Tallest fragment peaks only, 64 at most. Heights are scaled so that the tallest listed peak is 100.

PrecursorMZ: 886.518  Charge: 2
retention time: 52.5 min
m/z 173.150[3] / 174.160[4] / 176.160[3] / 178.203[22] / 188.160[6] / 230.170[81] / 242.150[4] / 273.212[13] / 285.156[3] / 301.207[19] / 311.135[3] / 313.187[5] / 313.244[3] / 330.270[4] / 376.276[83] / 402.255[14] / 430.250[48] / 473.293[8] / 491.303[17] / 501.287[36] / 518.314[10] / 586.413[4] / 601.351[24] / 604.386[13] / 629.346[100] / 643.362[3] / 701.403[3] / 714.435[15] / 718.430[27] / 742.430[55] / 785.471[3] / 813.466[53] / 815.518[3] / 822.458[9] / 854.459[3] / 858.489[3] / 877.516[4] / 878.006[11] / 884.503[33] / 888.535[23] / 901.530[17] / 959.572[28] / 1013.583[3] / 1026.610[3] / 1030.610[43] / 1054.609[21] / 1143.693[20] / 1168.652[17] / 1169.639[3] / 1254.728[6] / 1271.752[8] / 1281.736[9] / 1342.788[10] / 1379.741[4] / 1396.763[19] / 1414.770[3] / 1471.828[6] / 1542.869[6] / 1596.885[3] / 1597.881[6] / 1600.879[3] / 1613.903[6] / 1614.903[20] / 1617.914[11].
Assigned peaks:
cleaved tag 230.170
internal-QI 242.150
a1 273.212
internal-K[Acetyl]N 285.156
b1 301.207
internal-AQI 313.187
y1 376.276
a2 402.255
b2 430.250
a3 473.293
y2 491.303
b3 501.287
a4 601.351
y3 604.386
b4 629.346
y4-NH3 701.403
a5 714.435
y4 718.430
b5 742.430
a6 785.471
b6 813.466
prec-H2O 2+ 877.516
prec-NH3 2+ 878.006
b7 884.503
y5 888.535
y6 959.572
y7-NH3 1013.583
a8 1026.610
y7 1030.610
b8 1054.609
y8 1143.693
b9 1168.652
y9-NH3 1254.728
y9 1271.752
b10 1281.736
y10 1342.788
b11-NH3 1379.741
b11 1396.763
y11 1471.828
Sequence: [TMT6plex]-AEAQIAAK[Acetyl]NLDK[TMT6plex] 90%
Modified residues: a TMT 6/10/11-plex tag on the N-terminus, acetylation on K8 and a TMT 6/10/11-plex tag on K12
Elemental formula: C72[13C]8H136N18[15N]2O24
Monoisotopic mass: 1771.0245 Da
Residues the ladder does not order: none

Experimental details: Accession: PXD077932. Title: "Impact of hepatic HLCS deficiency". Organism of origin: Mus musculus. Recorded for this sample: run type: fraction series; material: liver; genotype: Hlcs floxed; time: 24 h fasted; tmt mix: eGFP-injected control and iCre-injected Hlcs liver knockout; fraction: 14. enzyme=trypsin. Which instrument and fragmentation? Orbitrap Fusion Lumos and HCD.